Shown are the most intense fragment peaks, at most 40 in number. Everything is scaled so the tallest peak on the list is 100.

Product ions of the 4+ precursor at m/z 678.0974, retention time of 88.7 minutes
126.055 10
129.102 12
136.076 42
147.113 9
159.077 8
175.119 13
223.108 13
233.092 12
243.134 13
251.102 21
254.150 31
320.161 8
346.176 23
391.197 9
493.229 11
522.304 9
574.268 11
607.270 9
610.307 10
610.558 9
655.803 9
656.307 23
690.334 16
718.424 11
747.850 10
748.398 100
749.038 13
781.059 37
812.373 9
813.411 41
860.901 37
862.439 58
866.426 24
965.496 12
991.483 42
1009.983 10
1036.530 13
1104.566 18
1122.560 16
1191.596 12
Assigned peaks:
175.119  y(1) +R
690.334  y(10) 2+
747.850  y(11) 2+ +D
812.373  y(12) 2+ +E
860.901  y(13) 2+ +P
574.268  y(13) 3+
1009.983  y(16) 2+ +GQL
1122.560  y(18) 2+ +PK
781.059  y(19) 3+ +P
813.411  y(20) 3+ +P
610.307  y(20) 4+
159.077  b(2) +GT
254.150  b(3)-H2O
610.558  y(20) 4+ isotope
Top hit: GTLPPPKGQLPEDWEDREQTLFR
Confidence: 90%
Modifications: none; Error: +1.7 ppm; Explained intensity: 33%; Backbone bonds with an ion: 10 of 22; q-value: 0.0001; Neutral mass: 2708.360 Da; Residues whose order the peaks leave open: G1-T2, P6-K7, G8-L10, W14-F22
Probable second peptide in the scan: YSLENPEAYLR, charge 2, m/z 677.84; its peaks: b(2) 251.102, b(4) 493.229, y(4) 522.304, b(5) 607.270, y(6) 748.398, y(7) 862.439, y(8) 991.483, y(9) 1104.566, y(10) 1191.596

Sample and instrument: Proteins were cut into peptides with trypsin. Recorded with HCD fragmentation (instrument: Orbitrap Exploris 480).